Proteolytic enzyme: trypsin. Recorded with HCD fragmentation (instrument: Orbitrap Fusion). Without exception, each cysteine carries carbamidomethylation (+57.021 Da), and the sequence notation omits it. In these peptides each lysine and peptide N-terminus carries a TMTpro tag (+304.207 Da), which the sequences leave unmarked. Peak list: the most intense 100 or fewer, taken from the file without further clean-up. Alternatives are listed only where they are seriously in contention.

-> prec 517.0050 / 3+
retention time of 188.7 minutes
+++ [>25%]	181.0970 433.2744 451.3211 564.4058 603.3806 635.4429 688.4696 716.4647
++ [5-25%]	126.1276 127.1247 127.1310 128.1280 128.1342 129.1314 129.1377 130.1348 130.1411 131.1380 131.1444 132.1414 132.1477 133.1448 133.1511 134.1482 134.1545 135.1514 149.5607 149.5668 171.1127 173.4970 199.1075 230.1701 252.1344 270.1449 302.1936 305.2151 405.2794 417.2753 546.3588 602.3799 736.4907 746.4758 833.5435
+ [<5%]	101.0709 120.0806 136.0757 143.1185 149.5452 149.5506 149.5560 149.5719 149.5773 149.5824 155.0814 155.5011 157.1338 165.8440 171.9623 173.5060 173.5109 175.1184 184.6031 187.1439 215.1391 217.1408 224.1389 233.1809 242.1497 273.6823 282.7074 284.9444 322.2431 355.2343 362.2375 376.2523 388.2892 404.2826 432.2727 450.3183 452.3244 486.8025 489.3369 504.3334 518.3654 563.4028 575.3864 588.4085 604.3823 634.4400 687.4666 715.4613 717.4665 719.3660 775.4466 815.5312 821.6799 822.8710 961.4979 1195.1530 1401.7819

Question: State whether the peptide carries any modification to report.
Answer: Nope.

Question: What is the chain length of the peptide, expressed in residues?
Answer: A total of 9 residues.

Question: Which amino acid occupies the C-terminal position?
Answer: K (lysine).

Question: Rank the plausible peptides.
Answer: QLGLPTALK
P(correct): 99%

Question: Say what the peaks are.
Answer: 451.3211 (y1); 564.4058 (y2); 282.7074 (y2²⁺); 635.4429 (y3); 736.4907 (y4); 833.5435 (y5); 417.2753 (y5²⁺); 433.2744 (b1); 546.3588 (b2); 603.3806 (b3); 716.4647 (b4); 815.5312 (y5-H2O); 405.2794 (a1); 575.3864 (a3); 688.4696 (a4); 143.1185 (internal-LG-CO); 171.1127 (internal-LG); 181.0970 (internal-PT-H2O); 199.1075 (internal-PT); 252.1344 (internal-PTA-H2O); 270.1449 (internal-PTA); 101.0709 (imm. Q); 305.2151 (tag ion); 126.1276 (tag reporter); 127.1247 (tag reporter); 127.1310 (tag reporter); 128.1280 (tag reporter); 128.1342 (tag reporter); 129.1314 (tag reporter); 129.1377 (tag reporter); 130.1348 (tag reporter); 130.1411 (tag reporter); 131.1380 (tag reporter); 131.1444 (tag reporter); 132.1414 (tag reporter); 132.1477 (tag reporter); 133.1448 (tag reporter); 133.1511 (tag reporter); 134.1482 (tag reporter); 134.1545 (tag reporter); 135.1514 (tag reporter); 452.3244 (y1 13C); 604.3823 (b3 13C); 717.4665 (b4 13C)

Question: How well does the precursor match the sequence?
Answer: With a calculated m/z of 517.0038, the error comes to +2.3 ppm.